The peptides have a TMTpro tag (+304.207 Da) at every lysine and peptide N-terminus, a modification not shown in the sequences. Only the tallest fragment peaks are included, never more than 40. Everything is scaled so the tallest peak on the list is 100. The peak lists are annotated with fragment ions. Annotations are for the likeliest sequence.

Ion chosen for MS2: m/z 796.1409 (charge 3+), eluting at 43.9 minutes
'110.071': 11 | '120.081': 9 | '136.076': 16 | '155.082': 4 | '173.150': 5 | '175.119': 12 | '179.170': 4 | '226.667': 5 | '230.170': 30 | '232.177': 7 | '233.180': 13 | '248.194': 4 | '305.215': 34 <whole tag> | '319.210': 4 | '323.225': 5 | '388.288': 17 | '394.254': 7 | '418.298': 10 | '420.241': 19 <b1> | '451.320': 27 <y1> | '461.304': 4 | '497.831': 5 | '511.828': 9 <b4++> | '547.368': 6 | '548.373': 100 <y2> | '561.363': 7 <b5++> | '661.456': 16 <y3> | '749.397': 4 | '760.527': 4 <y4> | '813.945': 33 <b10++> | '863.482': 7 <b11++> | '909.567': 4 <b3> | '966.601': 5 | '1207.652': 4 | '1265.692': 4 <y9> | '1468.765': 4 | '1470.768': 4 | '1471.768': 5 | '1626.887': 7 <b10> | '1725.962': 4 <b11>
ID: DGKLVSESSDVLPK (very strong, 99%)
Molecular formula: C87[13C]21H183N19[15N]6O33 | Calculated mass: 2385.3937 Da | Precursor error: +3.0 ppm | Share of listed intensity explained: 57% | Bonds covered: 8 of 13 | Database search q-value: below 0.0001 | Source protein: Keratin, type II cytoskeletal 8 (KRT8, P05787)

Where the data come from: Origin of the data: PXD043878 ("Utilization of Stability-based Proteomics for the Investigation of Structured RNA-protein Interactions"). Sample from Homo sapiens. Recorded for this sample: strain: LNCaP; material: nuclear lysate. Proteins were digested with trypsin. Fragmentation by HCD; spectra measured on Orbitrap Exploris 480.